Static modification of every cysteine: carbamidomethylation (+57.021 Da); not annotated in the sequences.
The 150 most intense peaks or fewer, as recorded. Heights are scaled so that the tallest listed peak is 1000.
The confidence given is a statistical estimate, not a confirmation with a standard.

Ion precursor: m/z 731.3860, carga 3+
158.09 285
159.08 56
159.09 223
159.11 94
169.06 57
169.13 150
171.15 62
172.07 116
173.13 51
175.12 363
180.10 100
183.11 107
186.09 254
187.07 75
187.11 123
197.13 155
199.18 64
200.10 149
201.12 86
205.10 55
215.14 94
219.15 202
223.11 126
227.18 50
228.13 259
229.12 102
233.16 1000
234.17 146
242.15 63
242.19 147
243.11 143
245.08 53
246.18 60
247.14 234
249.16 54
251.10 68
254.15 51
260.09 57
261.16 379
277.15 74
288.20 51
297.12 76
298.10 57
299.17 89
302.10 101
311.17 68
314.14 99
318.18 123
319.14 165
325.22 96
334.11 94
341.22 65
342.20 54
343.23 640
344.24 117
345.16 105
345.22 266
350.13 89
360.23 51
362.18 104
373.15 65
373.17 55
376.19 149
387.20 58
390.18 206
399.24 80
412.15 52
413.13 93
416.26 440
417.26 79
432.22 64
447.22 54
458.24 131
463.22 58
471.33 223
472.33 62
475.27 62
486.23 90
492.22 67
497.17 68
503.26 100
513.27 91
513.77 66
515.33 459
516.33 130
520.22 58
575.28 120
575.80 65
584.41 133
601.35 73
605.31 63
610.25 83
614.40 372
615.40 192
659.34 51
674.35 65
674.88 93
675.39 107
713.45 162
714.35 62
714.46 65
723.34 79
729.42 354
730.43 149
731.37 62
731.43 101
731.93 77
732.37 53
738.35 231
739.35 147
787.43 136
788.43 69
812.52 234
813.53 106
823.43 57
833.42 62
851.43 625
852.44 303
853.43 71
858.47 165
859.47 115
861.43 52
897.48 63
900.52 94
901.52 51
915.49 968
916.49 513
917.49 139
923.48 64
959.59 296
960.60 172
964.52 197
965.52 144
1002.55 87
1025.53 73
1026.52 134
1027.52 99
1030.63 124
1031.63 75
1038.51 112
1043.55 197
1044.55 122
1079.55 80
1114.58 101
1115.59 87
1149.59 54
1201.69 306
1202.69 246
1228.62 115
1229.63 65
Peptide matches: not identified
Neutral mass: 2191.136 Da

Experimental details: Protein cleavage by trypsin. These are HCD spectra acquired on Q Exactive.